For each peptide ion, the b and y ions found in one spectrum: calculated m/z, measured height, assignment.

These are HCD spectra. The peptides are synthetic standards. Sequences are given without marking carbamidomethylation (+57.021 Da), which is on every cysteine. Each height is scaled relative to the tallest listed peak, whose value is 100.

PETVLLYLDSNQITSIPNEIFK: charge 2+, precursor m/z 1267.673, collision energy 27
227.10	4	b_2
294.18	7	y_2
328.15	7	b_3
407.27	4	y_3
427.22	11	b_4
536.31	4	y_4
540.30	16	b_5
653.39	18	b_6
747.40	100	y_6
816.45	11	b_7
860.49	8	y_7
929.53	6	b_8
947.52	11	y_8
1044.56	6	b_9
1048.57	16	y_9
1131.59	4	b_10
1161.65	8	y_10
1245.64	3	b_11
1289.71	4	y_11
1373.69	6	b_12
1403.75	3	y_12
1486.78	6	b_13
1490.78	7	y_13
1605.81	10	y_14
1718.90	8	y_15
1787.94	3	b_16
1881.96	7	y_16

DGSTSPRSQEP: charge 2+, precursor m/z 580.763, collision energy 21
116.07	83	y_1
173.06	4	b_2
245.11	8	y_2
260.09	17	b_3
361.14	10	b_4
400.70	2	y_7 2+
448.17	17	b_5
451.22	15	y_8 2+
458.71	2	b_9 2+
460.20	2	y_4
494.74	15	y_9 2+
523.23	73	b_10 2+
616.30	3	y_5
701.32	5	b_7
713.36	69	y_6
788.35	2	b_8
800.39	39	y_7
901.44	20	y_8
916.41	25	b_9
988.47	2	y_9
1045.45	100	b_10

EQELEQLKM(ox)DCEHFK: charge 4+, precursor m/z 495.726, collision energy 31
147.11	58	y_1
258.11	29	b_2
294.18	44	y_2
360.66	26	y_5 2+
370.83	7	y_8 3+
418.17	6	y_6 2+
451.21	5	y_10 3+
491.69	18	y_7 2+
494.22	22	y_11 3+
531.92	27	y_12 3+
555.74	68	y_8 2+
560.28	17	y_4
612.28	100	y_9 2+
676.31	47	y_10 2+
720.31	17	y_5
740.83	69	y_11 2+
797.37	7	y_12 2+
835.34	21	y_6
982.38	17	y_7
1110.47	6	y_8